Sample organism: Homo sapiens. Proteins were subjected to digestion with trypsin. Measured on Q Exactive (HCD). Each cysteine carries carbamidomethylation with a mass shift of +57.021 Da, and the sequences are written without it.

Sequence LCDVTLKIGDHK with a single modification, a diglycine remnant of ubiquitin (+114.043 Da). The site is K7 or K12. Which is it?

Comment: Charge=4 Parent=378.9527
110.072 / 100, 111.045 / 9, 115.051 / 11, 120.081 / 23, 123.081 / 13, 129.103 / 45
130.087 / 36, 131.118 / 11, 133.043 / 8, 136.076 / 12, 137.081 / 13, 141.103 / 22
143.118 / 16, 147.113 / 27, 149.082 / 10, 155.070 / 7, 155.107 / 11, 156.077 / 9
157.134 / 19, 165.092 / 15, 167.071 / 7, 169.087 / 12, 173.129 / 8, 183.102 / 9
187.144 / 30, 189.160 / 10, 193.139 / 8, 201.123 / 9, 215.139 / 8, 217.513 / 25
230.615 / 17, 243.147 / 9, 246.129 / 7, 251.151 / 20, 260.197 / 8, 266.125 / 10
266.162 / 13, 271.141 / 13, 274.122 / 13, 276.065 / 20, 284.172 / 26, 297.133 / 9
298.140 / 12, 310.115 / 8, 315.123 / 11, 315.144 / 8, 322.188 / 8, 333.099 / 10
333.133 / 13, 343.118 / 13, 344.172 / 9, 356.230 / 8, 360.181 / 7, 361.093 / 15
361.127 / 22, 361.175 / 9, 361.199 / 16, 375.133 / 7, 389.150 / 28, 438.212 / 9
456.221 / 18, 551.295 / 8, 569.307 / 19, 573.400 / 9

Result: site K7, LCDVTLK[GG]IGDHK. Ion evidence (y1 at 147.113, y2 at 284.172 and y5 at 569.307) fits K7, not K12.

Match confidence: near certain
Annotation: H immonium = 110.072, y1-H2O = 129.103, y1-NH3 = 130.087, C(cam) immonium = 133.043, y1 = 147.113, a2 = 246.129, y2-H2O = 266.162, b2 = 274.122, y2 = 284.172, GDH internal = 310.115, CDV internal = 375.133, b3 = 389.150, y4-H2O = 438.212, y4 = 456.221, y5-H2O = 551.295, y5 = 569.307